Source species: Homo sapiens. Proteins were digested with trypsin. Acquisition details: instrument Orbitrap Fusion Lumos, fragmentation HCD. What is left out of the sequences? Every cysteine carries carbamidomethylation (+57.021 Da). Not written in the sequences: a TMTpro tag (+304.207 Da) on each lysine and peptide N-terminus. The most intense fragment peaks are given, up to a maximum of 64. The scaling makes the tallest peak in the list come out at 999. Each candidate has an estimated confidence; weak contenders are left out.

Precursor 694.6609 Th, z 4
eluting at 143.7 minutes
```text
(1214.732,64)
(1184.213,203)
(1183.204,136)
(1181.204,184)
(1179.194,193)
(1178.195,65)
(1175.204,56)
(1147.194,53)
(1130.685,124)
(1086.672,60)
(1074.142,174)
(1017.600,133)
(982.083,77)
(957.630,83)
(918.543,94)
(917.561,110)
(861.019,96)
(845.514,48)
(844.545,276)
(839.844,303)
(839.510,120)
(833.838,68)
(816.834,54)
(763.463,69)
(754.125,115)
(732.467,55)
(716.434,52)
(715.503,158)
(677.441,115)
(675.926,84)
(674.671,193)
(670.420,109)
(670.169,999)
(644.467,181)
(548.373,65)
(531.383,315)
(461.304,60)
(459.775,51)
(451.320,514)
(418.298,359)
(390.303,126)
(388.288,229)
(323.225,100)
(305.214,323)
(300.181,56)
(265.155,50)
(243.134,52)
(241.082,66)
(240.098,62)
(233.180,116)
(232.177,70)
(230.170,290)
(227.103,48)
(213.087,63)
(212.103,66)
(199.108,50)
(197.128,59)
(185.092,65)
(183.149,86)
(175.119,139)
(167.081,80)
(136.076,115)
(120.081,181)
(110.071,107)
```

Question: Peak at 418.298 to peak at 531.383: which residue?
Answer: The gap equals 113.085 and corresponds to leucine or isoleucine (L/I), which has a residue mass of 113.084.

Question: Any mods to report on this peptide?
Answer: Yes, it bears phosphorylation on S15.

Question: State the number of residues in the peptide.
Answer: Residue count: 16.

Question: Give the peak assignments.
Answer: 175.119 is y1, 418.298 is b1, 531.383 is b2, 644.467 is b3, 715.503 is b4, 844.545 is b5, 957.630 is b6, 1086.672 is b7, 1214.732 is b8, 918.543 is y6-H3PO4, 459.775 is y6-H3PO4++, 675.926 is y7-H3PO4++, 732.467 is y8-H3PO4++, 861.019 is y10-H3PO4++, 917.561 is y11-H3PO4++, 982.083 is y12-H3PO4++, 1017.600 is y13-H3PO4++, 1074.142 is y14-H3PO4++, 1130.685 is y15-H3PO4++, 390.303 is a1, 670.169 is precursor-H3PO4++++, 243.134 is internal EL, 305.214 is whole tag, 670.420 is precursor-H3PO4++++ iso1

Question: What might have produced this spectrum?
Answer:
1) ILLAELEQLKGQGKS(ph)R (prob. 0.99)

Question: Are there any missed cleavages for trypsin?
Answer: No cut occurred after K10 and K14, so the count is 2.

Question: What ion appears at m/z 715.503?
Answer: m/z 715.503 represents b4, namely the first 4 residues (ILLA), charge 1+.